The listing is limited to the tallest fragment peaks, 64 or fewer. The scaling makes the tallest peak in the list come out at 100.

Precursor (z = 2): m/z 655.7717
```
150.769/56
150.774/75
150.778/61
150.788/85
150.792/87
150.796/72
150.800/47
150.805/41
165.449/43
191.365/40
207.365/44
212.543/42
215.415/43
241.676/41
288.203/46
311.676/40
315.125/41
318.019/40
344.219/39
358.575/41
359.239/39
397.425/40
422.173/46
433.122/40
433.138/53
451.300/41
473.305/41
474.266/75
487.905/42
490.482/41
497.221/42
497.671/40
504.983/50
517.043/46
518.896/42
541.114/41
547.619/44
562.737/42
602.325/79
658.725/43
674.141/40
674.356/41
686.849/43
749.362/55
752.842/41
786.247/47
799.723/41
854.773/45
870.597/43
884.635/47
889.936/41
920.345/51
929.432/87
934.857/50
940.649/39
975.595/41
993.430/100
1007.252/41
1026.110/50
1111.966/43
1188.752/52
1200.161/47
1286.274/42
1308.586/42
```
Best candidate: ADMDEM[Oxidation]QDALR
Confidence: 99%
PTMs: oxidation on M6 | Theoretical neutral mass: 1309.5279 Da | Precursor mass error: +0.8 ppm | Explained intensity: 20% | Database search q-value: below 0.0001 | Protein match: Glutaredoxin domain-containing protein (CHLRE_12g513750v5, A0A2K3D3L4) | Observed mass: 1309.529 Da
Annotated peaks: y2 = 288.203 | y3 = 359.239 | b4 = 433.138 | y4 = 474.266 | y8^2 = 497.221 | y9^2 = 562.737 | y5 = 602.325 | y6 = 749.362 | y8-CH4SO = 929.432 | y8 = 993.430

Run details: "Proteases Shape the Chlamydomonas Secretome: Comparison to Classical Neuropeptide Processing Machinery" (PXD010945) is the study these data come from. The biological source of the sample is Chlamydomonas reinhardtii. Experimental condition: material: soluble secretome of mating gametes; extract: SDS-PAGE gel slice, tryptic digest. Digestion enzyme: trypsin. Instrument for these spectra: Orbitrap Fusion.